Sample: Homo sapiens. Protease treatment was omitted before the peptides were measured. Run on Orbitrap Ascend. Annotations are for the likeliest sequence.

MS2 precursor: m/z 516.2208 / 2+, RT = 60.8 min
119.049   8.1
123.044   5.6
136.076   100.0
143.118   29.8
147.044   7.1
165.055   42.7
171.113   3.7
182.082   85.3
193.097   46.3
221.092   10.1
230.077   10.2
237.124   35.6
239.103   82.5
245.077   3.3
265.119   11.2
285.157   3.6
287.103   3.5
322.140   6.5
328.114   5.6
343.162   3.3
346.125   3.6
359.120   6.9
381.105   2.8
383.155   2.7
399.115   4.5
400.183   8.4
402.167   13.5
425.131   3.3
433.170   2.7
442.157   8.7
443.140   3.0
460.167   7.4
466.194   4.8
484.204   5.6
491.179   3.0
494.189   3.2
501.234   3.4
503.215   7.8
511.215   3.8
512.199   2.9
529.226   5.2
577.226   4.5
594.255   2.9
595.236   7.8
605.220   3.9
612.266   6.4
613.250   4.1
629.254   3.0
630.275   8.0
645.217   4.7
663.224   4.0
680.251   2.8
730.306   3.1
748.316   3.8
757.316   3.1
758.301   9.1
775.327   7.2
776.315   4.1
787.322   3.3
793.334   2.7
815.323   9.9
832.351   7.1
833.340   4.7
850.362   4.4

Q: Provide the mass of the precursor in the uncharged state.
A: Mass (neutral) 1030.427 Da, computed as (m/z − 1.00728) × 2.

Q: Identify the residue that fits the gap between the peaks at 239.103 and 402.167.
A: The gap is 163.064, which matches tyrosine (Y), residue mass 163.063.

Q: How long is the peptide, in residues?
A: The peptide is 9 residues long.

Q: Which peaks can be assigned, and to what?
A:
- y1 +Y, 182.08
- y2 +G, 239.10
- y3 +Y, 402.17
- y4 +T, 503.22
- b2 +GL, 171.11
- b3 +N, 285.16
- b4 +D, 400.18
- b5 +E, 529.23
- b6 +T, 630.28
- b7 +Y, 793.33
- b8 +G, 850.36
- y2-H2O, 221.09
- b4-NH3, 383.16
- b5-H2O, 511.22
- b5-NH3, 512.20
- b6-H2O, 612.27
- b6-NH3, 613.25
- b7-H2O, 775.33
- b7-NH3, 776.32
- b8-H2O, 832.35
- b8-NH3, 833.34
- a2, 143.12
- a5, 501.23
- int ND, 230.08
- int TY-CO, 237.12
- int DE, 245.08
- int TY, 265.12
- int TYG, 322.14
- int DET-H2O, 328.11
- int LND, 343.16
- int DET, 346.13
- int NDE, 359.12
- int NDET, 460.17
- immonium Y, 136.08

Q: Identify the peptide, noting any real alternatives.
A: GLNDETYGY, very high, 99%

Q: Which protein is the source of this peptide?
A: Sodium/potassium-transporting ATPase subunit beta-1 (ATP1B1, P05026), residues 161 to 169.